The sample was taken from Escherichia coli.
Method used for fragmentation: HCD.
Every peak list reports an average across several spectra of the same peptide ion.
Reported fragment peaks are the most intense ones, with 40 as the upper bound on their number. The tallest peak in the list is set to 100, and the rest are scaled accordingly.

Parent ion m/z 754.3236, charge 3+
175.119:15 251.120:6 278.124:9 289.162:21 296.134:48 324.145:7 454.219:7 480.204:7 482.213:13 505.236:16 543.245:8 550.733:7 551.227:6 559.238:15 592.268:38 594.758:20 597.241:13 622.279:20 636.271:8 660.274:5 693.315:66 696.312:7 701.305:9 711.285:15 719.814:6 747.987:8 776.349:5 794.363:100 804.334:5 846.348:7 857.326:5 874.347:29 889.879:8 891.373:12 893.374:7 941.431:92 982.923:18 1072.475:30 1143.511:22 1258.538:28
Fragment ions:
y7	794.363
y8	941.431
y6	693.315
b3	296.134
y5	592.268
y9	1072.475
y11	1258.538
y10	1143.511
y2	289.162
y4	505.236
y1	175.119
b5	597.241
b4	482.213
b3-18	278.124
a4	454.219
internal-HW	324.145
y7-18	776.349
b7-18	857.326
ID: TGHWDN[+0.9840]YKDAMFTTSSENR (near certain, 99%)
Monoisotopic mass: 2259.9491 Da | Intensity explained: 70%